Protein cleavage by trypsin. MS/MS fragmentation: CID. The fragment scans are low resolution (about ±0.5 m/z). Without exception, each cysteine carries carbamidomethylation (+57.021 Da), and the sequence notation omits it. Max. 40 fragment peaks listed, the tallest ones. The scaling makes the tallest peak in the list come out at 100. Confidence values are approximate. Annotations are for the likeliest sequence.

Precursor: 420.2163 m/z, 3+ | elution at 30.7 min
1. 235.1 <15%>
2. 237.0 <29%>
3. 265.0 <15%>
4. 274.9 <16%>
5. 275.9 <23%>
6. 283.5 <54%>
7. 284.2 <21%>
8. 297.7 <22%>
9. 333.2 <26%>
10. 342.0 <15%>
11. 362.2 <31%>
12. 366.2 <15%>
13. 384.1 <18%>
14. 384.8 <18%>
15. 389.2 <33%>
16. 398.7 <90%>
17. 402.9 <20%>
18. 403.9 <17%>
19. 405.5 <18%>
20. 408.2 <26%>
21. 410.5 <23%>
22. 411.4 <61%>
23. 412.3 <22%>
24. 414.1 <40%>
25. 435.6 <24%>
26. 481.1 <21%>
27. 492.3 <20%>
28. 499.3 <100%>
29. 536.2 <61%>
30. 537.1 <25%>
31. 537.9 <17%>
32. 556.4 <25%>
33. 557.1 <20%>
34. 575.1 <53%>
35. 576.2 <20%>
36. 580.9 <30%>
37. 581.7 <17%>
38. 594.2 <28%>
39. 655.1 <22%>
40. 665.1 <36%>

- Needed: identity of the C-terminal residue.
  Lysine, written K.

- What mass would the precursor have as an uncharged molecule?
  Applying (m/z − 1.00728) × 3 yields 1257.627 Da.

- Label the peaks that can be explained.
  275.9 y2 +EK, 389.2 y3 +L, 536.2 y4 +M[+15.9949], 665.1 y5 +E, 333.2 y5(2+), 481.1 b4, 594.2 b5 +L, 297.7 b5(2+), 362.2 b6(2+) +E, 435.6 b7(2+) +M[+15.9949], 492.3 b8(2+) +L, 414.1 p-H2O(3+), 537.1 y4 13C

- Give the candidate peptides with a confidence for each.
  LHETLEM[+15.9949]LEK 98%

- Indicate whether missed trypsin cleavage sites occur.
  No missed cleavages.

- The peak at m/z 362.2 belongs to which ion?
  At m/z 362.2: b6(2+), corresponding to the first 6 residues (LHETLE), charge 2+.

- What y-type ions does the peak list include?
  y2, y3, y4 and y5.

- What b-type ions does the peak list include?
  b4, b5, b6, b7 and b8.